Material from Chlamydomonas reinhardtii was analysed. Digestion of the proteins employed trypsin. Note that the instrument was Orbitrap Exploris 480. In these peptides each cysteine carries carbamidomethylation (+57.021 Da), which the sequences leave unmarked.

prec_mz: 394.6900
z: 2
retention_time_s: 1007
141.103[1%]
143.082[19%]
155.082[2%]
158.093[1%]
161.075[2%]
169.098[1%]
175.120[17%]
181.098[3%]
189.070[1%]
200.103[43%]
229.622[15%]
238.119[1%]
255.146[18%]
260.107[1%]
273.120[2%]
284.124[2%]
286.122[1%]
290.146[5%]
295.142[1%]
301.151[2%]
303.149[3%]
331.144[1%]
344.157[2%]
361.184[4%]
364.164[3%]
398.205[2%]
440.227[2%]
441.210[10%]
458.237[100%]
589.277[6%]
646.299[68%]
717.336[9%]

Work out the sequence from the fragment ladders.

The precursor ion (m/z 394.6900, charge 2+) has a neutral mass of 787.365 Da.

The y ladder begins at 19.018 (water plus a proton) and is read from the C-terminus:
y1 175.120: +156.102 = R
y2 290.146: +115.026 = D
y3 361.184: +71.038 = A
y4 458.237: +97.053 = P
y5 589.277: +131.040 = M
y6 646.299: +57.022 = G
y7 717.336: +71.037 = A
Final y -> MH+: 71.04 = A

b ions: N-terminus first, starting mass one proton (1.007):
b2 143.082: +142.075 = a gap consistent with A + A
b3 200.103: +57.021 = G
b4 331.144: +131.041 = M

So the match is AAGMPADR, and its mass works out to 787.365 Da.

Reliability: 99%
Peak identities: int PA-CO at 141.10, b2 at 143.08, y1-NH3 at 158.09, int GM-CO at 161.08, int PA at 169.10, y1 at 175.12, int GM at 189.07, b3 at 200.10, y4(2+) at 229.62, int AGM at 260.11, y2-NH3 at 273.12, int PAD at 284.12, int GMP at 286.12, y2 at 290.15, y5(2+) at 295.14, a4 at 303.15, b4 at 331.14, y3-NH3 at 344.16, y3 at 361.18, y4-H2O at 440.23, y4-NH3 at 441.21, y4 at 458.24, y5 at 589.28, y6 at 646.30, y7 at 717.34